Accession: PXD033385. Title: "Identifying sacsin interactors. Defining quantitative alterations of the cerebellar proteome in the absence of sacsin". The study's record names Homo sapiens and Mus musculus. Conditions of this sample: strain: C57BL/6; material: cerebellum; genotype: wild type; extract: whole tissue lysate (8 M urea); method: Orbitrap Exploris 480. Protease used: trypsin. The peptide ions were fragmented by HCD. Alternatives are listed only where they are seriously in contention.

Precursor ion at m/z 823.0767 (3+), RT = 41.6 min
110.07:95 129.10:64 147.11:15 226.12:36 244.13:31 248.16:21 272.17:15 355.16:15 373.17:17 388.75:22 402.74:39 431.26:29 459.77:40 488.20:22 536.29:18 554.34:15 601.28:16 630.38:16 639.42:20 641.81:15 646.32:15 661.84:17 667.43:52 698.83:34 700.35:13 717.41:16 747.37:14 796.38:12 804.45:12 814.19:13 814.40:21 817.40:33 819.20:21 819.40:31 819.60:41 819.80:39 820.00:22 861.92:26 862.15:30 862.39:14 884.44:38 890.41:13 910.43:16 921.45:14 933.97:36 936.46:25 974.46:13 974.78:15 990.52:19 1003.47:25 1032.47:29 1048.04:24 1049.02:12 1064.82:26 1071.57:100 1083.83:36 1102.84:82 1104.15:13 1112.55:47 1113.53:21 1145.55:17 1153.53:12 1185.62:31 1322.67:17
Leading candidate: DKEDLVCSAALHNPQESPATLTK - secure, 99%
Chemical formula: C104H171N29O38S
Backbone bonds with an ion: 14 of 22
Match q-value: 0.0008
Source protein: Reticulon-4 (Rtn4, Q99P72)
Observed mass: 2466.208 Da
Stretches of unproven order: D1-K2, C7-A10, P14-E16, P18-A19, T20-L21
What each peak is:
* 147.11 = y1 +K
* 248.16 = y2 +T
* 630.38 = y6
* 717.41 = y7 +S
* 1071.57 = y10 +PQE
* 536.29 = y10++
* 1185.62 = y11 +N
* 1322.67 = y12 +H
* 661.84 = y12++
* 884.44 = y17++
* 933.97 = y18++ +V
* 990.52 = y19++ +L
* 1048.04 = y20++ +D
* 1112.55 = y21++ +E
* 244.13 = b2 +DK
* 373.17 = b3 +E
* 488.20 = b4 +D
* 601.28 = b5 +L
* 700.35 = b6 +V
* 1032.47 = b10
* 1145.55 = b11 +L
* 641.81 = b12++ +H
* 698.83 = b13++ +N
* 1003.47 = b19++
* 129.10 = y1-H2O
* 226.12 = b2-H2O
* 355.16 = b3-H2O
* 817.40 = precursor-NH3+++
* 110.07 = imm. H